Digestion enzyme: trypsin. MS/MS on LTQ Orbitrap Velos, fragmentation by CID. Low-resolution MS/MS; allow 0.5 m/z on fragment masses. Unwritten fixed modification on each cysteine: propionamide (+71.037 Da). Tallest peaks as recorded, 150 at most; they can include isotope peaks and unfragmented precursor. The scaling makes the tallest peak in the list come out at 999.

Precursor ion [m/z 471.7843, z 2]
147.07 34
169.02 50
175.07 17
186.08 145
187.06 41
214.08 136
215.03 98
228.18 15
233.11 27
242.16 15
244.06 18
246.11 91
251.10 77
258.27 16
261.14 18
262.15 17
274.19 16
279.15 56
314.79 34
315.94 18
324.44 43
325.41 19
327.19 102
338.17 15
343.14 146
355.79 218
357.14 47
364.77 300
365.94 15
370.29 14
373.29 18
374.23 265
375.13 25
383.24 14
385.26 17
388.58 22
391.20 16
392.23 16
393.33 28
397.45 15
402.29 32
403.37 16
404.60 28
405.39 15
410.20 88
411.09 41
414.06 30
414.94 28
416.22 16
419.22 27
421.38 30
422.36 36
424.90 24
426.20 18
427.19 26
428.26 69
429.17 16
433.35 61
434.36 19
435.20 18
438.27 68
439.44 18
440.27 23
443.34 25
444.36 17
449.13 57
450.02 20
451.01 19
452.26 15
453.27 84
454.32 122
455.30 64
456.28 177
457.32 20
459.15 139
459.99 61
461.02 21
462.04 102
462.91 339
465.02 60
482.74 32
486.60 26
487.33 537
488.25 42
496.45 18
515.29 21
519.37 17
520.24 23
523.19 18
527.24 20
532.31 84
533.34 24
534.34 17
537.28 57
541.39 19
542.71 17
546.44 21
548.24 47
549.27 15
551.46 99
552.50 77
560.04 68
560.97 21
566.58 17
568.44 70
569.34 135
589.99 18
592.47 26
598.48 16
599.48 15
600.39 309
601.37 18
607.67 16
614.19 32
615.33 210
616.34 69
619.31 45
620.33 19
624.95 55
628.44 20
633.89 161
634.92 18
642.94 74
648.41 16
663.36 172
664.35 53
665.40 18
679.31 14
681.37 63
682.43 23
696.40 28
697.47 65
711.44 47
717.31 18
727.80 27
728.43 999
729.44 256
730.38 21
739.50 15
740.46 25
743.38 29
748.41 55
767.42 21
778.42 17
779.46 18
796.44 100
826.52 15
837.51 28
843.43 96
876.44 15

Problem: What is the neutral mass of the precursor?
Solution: From (m/z − 1.00728) × 2 we get 941.554 Da.

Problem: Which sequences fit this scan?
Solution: {"VDQIIQVK": 0.99}

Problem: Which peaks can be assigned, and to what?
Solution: y1 at 147.07, y2 at 246.11, y3 at 374.23, y4 at 487.33, y5 at 600.39, y6 at 728.43, y6++ at 364.77, y7 at 843.43, b3 at 343.14, b4 at 456.28, b5 at 569.34, b7 at 796.44, y6-NH3 at 711.44, b4-H2O at 438.27, precursor-H2O++ at 462.91, y3 isotope at 375.13, b4-H2O isotope at 439.44, b4 isotope at 457.32, y4 isotope at 488.25, y5 isotope at 601.37, y6 isotope at 729.44

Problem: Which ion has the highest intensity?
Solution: m/z 728.43 is labelled y6, which refers to the last 6 residues (QIIQVK), charge 1+.

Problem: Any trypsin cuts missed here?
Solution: No site was missed.

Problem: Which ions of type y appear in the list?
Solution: y1, y2, y3, y4, y5, y6 and y7.